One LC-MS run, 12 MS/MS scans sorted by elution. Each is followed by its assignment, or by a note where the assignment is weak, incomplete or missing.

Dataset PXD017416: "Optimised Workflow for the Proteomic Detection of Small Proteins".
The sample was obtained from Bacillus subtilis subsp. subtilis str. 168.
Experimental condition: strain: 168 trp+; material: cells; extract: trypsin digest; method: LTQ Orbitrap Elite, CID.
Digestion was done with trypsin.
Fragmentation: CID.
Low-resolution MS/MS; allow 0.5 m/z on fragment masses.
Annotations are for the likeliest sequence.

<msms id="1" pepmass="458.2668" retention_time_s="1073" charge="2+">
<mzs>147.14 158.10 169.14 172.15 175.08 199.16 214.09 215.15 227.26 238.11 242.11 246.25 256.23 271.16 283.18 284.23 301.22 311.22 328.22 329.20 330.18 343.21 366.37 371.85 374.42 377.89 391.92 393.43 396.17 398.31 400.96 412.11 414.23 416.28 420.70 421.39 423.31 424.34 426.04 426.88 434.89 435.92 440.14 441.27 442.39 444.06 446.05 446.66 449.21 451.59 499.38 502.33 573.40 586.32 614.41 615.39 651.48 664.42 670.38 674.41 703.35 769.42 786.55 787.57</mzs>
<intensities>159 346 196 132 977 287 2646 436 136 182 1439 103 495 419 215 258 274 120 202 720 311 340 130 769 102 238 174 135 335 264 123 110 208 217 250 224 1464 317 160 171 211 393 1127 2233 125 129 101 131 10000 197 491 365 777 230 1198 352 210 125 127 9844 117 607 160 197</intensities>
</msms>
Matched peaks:
502.33  y(4)
573.40  y(5)
674.41  y(6)
242.11  b(2)
343.21  b(3)
414.23  b(4)
396.17  b(4)-H2O
214.09  a(2)
449.21  p-H2O^2+
Best candidate: [Carbamidomethyl]-AITAQQVK
Chance of being right: 85%

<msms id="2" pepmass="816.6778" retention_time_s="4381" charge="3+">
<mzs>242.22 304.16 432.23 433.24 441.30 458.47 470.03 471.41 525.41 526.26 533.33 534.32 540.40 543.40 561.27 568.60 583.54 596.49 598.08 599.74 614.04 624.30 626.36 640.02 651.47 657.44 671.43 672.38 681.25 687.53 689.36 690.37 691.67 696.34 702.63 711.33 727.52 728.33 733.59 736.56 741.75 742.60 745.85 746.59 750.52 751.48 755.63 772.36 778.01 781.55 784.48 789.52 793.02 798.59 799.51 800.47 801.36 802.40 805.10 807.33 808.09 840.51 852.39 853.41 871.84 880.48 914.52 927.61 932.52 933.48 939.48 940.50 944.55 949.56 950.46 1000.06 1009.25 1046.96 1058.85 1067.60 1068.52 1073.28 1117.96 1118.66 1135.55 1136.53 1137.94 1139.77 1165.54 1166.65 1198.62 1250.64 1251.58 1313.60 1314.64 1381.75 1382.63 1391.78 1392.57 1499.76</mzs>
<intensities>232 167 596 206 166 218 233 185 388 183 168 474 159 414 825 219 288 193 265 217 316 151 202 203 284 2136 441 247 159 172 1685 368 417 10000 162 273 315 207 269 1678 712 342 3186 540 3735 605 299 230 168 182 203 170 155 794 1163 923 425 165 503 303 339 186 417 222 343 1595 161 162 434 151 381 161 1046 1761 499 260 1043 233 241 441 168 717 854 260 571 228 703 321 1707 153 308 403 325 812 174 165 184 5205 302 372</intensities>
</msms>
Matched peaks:
432.23  y(3)
561.27  y(4)
689.36  y(5)
949.56  y(7)
1135.55  y(8)
1250.64  y(9)
852.39  b(8)
939.48  b(9)
1067.60  b(10)
534.32  b(10)^2+
1198.62  b(11)
599.74  b(11)^2+
1313.60  b(12)
657.44  b(12)^2+
1499.76  b(13)
750.52  b(13)^2+
880.48  b(15)^2+
944.55  b(16)^2+
1009.25  b(17)^2+
671.43  y(5)-H2O
696.34  a(6)
433.24  y(3) M+1
690.37  y(5) M+1
853.41  b(8) M+1
940.50  b(9) M+1
950.46  y(7) M+1
1068.52  b(10) M+1
1136.53  y(8) M+1
1251.58  y(9) M+1
1314.64  b(12) M+1
Best candidate: [Carbamidomethyl]-IGETHEGASQMDWMEQEQER
Chance of being right: 45%
Alternatives: IGETH[Carbamidomethyl]EGASQMDWMEQEQER, 10%; IGE[Carbamidomethyl]THEGASQMDWMEQEQER, 5%
The doubt is over which residue is modified.

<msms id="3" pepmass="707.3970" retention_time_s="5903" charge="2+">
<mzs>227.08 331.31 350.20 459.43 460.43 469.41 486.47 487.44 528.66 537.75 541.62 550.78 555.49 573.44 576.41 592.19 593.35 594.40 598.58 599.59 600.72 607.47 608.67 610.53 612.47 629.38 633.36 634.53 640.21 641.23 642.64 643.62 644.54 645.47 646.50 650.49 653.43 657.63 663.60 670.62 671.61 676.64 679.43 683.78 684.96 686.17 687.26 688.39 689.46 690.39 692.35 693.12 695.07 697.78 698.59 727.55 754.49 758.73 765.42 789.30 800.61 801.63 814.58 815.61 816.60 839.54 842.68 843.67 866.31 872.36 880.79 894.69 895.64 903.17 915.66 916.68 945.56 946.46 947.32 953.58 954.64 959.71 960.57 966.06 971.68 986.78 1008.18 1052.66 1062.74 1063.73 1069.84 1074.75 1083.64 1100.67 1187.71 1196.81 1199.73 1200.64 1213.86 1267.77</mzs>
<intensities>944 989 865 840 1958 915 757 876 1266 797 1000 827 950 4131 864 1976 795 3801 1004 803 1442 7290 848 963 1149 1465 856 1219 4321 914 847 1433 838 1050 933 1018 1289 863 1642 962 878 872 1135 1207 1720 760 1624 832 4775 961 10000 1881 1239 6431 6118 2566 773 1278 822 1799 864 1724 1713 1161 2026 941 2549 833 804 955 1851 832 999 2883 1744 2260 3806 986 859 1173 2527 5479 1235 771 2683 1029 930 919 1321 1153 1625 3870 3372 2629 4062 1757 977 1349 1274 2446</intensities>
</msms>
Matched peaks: none made
Best candidate: unknown

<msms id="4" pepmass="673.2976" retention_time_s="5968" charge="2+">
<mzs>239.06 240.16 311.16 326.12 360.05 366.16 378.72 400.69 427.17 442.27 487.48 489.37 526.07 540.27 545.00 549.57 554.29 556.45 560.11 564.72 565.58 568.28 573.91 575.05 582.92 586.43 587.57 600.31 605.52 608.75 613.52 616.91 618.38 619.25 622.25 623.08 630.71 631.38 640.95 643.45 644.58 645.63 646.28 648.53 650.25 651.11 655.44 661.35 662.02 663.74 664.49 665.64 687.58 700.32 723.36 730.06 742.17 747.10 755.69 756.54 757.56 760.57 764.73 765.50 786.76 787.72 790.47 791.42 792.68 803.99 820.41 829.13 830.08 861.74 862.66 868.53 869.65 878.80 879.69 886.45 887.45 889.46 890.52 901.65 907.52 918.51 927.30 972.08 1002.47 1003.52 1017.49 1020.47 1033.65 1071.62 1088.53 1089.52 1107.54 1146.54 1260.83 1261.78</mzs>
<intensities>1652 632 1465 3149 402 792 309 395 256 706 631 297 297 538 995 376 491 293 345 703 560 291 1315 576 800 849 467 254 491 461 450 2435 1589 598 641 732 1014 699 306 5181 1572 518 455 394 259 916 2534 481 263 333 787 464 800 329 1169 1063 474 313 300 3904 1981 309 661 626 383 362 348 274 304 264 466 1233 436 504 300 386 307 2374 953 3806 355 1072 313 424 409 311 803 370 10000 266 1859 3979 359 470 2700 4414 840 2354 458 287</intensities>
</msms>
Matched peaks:
239.06  y(2)
326.12  y(3)
586.43  y(5)
723.36  y(6)
886.45  y(7)
1017.49  y(8)
1088.53  y(9)
545.00  y(9)^2+
907.52  b(7)
1020.47  b(8)
1107.54  b(9)
568.28  y(5)-H2O
311.16  b(3)-H2O
442.27  b(4)-H2O
889.46  b(7)-H2O
1002.47  b(8)-H2O
1089.52  b(9)-H2O
1146.54  b(10)-H2O
887.45  y(7) M+1
890.52  b(7)-H2O M+1
Best candidate: EQAMYHFLSGY
Chance of being right: 99%

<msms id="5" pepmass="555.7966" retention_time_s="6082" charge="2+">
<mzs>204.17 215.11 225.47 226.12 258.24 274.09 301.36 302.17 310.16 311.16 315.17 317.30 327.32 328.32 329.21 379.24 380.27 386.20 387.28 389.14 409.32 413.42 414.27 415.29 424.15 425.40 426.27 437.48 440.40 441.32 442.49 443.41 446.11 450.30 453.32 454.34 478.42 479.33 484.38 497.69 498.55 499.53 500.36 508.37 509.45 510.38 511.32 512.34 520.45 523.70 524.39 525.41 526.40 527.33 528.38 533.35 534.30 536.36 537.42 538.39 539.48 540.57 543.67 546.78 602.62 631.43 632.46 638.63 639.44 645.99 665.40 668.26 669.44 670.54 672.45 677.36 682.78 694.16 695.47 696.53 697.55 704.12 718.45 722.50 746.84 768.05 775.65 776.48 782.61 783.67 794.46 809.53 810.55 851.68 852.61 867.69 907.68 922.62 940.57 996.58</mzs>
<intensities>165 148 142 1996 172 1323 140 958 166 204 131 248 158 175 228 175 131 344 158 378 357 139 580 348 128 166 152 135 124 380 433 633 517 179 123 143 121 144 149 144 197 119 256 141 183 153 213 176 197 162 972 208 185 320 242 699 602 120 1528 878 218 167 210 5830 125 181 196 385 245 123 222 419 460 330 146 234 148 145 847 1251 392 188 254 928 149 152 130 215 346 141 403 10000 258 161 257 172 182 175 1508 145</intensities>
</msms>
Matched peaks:
317.30  y(3)
722.50  y(6)
809.53  y(7)
940.57  y(8)
302.17  b(2)
389.14  b(3)
665.40  b(5)
794.46  b(6)
776.48  b(6)-H2O
274.09  a(2)
524.39  a(4)
546.78  p-H2O^2+
810.55  y(7) M+1
Best candidate: [Carbamidomethyl]-IMSYIEIGK
Chance of being right: 70%

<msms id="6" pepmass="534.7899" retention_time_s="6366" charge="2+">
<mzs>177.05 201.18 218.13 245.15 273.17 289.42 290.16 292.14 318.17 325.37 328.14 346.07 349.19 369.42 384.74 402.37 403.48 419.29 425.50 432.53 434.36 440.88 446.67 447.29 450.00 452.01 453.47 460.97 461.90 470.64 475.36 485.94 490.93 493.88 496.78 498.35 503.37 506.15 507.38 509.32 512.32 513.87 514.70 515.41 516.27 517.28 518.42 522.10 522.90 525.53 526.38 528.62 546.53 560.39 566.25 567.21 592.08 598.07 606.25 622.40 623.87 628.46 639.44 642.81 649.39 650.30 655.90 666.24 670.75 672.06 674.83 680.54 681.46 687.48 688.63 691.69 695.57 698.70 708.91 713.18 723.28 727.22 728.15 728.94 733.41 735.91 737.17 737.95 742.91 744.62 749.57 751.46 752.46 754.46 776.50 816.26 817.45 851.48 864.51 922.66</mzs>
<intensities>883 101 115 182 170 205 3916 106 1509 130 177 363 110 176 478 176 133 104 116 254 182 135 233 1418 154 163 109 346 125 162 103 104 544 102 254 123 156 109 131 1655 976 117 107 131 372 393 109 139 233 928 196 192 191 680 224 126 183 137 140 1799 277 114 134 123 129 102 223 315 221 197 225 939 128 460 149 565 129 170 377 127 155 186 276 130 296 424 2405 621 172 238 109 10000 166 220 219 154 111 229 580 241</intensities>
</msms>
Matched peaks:
509.32  y(4)
622.40  y(5)
751.46  y(6)
864.51  y(7)
318.17  b(2)
447.29  b(3)
560.39  b(4)
851.48  b(6)
733.41  y(6)-H2O
177.05  a(1)
290.16  a(2)
525.53  p-H2O^2+
752.46  y(6) M+1
Best candidate: [Carbamidomethyl]-FLELYQAK
Chance of being right: 90%

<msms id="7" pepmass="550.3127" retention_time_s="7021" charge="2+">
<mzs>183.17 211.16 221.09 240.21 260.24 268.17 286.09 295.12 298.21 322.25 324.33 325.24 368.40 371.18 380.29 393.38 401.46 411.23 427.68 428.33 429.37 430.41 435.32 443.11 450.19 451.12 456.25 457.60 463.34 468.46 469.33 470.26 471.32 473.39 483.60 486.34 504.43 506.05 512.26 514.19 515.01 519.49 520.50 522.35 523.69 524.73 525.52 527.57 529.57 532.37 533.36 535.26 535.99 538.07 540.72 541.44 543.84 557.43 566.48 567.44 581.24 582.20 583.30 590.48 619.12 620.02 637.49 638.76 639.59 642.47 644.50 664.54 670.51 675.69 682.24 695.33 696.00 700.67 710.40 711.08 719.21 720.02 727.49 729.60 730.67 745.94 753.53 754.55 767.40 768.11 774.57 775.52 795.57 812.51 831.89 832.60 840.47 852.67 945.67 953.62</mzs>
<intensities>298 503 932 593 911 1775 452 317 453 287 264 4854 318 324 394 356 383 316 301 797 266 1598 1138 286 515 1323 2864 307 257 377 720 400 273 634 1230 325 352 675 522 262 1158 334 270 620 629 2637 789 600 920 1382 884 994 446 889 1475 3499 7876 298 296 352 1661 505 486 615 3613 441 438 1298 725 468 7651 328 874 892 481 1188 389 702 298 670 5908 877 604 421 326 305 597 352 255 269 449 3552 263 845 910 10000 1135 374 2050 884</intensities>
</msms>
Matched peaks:
260.24  y(2)
430.41  y(4)
644.50  y(6)
775.52  y(7)
832.60  y(8)
945.67  y(9)
268.17  b(3)
325.24  b(4)
456.25  b(5)
670.51  b(7)
727.49  b(8)
840.47  b(9)
953.62  b(10)
240.21  a(3)
812.51  a(9)
541.44  p-H2O^2+
Best candidate: [Delta:H(2)C(2)]-AGLGMVDGILK
Chance of being right: 85%

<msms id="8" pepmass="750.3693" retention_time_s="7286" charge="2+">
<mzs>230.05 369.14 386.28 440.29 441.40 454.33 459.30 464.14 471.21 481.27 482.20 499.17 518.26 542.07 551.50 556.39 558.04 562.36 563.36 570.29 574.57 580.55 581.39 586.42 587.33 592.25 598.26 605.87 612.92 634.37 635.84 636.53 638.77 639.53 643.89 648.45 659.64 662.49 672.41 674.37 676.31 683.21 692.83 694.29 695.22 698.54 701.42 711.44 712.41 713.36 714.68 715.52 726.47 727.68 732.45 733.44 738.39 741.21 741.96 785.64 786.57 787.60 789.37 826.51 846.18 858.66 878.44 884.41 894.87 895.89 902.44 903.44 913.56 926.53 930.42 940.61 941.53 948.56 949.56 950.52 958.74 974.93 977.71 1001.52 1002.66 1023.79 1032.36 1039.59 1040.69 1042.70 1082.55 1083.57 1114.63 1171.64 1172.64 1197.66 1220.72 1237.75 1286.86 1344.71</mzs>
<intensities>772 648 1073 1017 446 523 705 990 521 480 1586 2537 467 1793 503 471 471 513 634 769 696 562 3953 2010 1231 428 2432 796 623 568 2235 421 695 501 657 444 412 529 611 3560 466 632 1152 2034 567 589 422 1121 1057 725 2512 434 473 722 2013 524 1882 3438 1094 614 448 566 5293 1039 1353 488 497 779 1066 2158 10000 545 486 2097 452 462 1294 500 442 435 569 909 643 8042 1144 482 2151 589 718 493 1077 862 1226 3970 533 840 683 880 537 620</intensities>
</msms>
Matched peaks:
440.29  y(3)
587.33  y(4)
674.37  y(5)
789.37  y(6)
902.44  y(7)
1001.52  y(8)
1114.63  y(9)
1171.64  y(10)
586.42  y(10)^2+
635.84  y(11)^2+
692.83  y(12)^2+
230.05  b(2)
386.28  b(4)
499.17  b(5)
598.26  b(6)
711.44  b(7)
826.51  b(8)
913.56  b(9)
1197.66  b(11)
1344.71  b(12)
884.41  y(7)-H2O
369.14  b(4)-NH3
481.27  b(5)-H2O
482.20  b(5)-NH3
581.39  b(6)-NH3
471.21  a(5)
741.21  p-H2O^2+
903.44  y(7) M+1
1002.66  y(8) M+1
1172.64  y(10) M+1
Best candidate: DNVGLVLDSFHFH
Chance of being right: 99%

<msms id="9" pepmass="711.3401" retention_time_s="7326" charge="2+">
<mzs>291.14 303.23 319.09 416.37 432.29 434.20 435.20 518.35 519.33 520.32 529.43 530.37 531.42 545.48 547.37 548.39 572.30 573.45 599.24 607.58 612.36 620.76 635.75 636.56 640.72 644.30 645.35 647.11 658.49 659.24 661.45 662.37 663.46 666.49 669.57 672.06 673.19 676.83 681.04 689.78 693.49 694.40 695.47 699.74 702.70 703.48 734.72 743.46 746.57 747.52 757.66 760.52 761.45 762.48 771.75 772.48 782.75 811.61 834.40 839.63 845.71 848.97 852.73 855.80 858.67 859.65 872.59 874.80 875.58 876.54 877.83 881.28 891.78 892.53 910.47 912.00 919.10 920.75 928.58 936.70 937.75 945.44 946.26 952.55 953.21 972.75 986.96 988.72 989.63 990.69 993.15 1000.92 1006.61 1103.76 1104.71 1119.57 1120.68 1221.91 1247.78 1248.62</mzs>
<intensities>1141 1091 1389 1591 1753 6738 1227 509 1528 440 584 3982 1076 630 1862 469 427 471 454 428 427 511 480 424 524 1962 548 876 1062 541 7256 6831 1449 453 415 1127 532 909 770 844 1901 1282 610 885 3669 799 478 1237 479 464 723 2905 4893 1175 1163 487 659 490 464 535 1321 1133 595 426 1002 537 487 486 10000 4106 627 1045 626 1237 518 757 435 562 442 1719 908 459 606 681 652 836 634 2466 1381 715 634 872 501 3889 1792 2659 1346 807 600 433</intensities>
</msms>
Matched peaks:
303.23  y(2)
416.37  y(3)
530.37  y(4)
661.45  y(5)
760.52  y(6)
875.58  y(7)
988.72  y(8)
1103.76  y(9)
319.09  b(2)
434.20  b(3)
547.37  b(4)
761.45  b(6)
892.53  b(7)
1006.61  b(8)
1119.57  b(9)
1247.78  b(10)
529.43  b(4)-H2O
291.14  a(2)
519.33  a(4)
743.46  b(6)-H2O or y(6)-NH3
702.70  p-H2O^2+
435.20  b(3) M+1
531.42  y(4) M+1
548.39  b(4) M+1
762.48  b(6) M+1
876.54  y(7) M+1
989.63  y(8) M+1
1104.71  y(9) M+1
1120.68  b(9) M+1
Best candidate: [Delta:H(2)C(2)]-EYDIDVMNLQR
Chance of being right: 90%

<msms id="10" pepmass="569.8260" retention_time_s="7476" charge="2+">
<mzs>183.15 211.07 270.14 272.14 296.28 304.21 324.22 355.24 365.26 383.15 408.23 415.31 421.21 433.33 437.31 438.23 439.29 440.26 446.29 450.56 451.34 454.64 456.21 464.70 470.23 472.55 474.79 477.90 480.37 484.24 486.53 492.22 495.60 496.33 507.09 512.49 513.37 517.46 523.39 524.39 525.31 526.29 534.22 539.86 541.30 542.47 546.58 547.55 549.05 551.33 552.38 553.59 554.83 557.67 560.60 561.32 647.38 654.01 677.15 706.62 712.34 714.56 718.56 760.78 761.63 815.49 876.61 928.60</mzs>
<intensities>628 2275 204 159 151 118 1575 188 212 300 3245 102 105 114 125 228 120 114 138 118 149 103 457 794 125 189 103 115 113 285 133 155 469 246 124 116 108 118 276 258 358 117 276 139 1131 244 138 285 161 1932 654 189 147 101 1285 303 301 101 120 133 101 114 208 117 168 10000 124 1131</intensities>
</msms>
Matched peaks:
534.22  y(4)
647.38  y(5)
815.49  y(7)
408.23  y(7)^2+
928.60  y(8)
464.70  y(8)^2+
211.07  b(2)
324.22  b(3)
183.15  a(2)
560.60  p-H2O^2+
Best candidate: [Delta:H(2)C(2)]-IAIPALTEER
Chance of being right: 80%

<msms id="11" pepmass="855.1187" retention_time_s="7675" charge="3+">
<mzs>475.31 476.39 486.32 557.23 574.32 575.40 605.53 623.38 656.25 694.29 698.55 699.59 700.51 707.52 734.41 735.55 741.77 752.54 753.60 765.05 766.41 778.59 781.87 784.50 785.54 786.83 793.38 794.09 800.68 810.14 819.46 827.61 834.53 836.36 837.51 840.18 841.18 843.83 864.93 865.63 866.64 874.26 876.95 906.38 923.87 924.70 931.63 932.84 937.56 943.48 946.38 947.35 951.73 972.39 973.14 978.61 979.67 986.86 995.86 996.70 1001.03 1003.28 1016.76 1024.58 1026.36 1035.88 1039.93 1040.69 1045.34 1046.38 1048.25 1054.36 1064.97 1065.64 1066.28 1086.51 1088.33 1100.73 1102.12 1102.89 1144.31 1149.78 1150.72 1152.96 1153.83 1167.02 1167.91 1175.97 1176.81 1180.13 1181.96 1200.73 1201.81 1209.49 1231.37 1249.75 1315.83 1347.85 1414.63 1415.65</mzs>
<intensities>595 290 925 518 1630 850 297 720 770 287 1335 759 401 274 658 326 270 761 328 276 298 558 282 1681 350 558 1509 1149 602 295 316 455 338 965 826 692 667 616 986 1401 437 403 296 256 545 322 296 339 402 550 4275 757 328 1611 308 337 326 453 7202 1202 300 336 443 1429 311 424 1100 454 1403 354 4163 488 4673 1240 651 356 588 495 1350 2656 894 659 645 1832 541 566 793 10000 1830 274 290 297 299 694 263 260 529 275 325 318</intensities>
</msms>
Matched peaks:
486.32  y(4)
623.38  y(5)
752.54  y(6)
865.63  y(7)
978.61  y(8)
1149.78  y(10)
1347.85  y(12)
864.93  y(16)^2+
946.38  y(17)^2+
995.86  y(18)^2+
1045.34  y(19)^2+
1102.12  y(20)^2+
1175.97  y(21)^2+
475.31  b(4)
574.32  b(5)
1414.63  b(13)
793.38  b(15)^2+
1039.93  b(19)^2+
1152.96  b(21)^2+
784.50  b(15)-H2O^2+ or y(21)^3+
836.36  b(7) or y(15)^2+
753.60  y(6) M+1
866.64  y(7) M+1
1415.65  b(13) M+1
Best candidate: [Carbamidomethyl]-GVFNVVYGAHDVVNGILEHPEIK
Chance of being right: 45%

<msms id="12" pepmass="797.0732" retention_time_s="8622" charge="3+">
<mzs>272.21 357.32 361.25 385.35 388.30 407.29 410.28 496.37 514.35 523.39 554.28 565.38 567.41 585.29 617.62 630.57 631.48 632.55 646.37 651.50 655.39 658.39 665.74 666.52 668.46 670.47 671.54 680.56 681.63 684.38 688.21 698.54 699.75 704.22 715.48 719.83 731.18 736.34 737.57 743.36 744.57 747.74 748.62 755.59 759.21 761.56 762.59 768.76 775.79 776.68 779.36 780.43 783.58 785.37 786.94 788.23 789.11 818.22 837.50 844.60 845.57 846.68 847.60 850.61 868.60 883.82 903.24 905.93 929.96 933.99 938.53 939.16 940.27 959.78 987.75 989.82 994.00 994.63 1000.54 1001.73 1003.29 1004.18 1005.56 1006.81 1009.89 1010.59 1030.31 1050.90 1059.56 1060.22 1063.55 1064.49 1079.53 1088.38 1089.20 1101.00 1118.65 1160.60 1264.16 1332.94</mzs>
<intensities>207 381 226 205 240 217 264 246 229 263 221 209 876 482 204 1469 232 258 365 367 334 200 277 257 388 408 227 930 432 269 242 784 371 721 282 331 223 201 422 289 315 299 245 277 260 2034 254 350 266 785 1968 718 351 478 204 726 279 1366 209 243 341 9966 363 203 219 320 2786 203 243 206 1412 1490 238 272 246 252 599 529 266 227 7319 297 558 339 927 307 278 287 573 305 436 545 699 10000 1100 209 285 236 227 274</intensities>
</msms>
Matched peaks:
655.39  y(6)
761.56  y(13)^2+
818.22  y(14)^2+
846.68  y(15)^2+
903.24  y(16)^2+
938.53  y(17)^2+
1003.29  y(18)^2+
1088.38  y(20)^2+
272.21  b(3)
514.35  b(5)
585.29  b(6)
698.54  b(7)
868.60  b(9)
680.56  b(13)^2+
567.41  b(6)-H2O
Best candidate: TLGIEAIGIDDNFFDLGGH[Carbamidomethyl]SLK
Chance of being right: 65%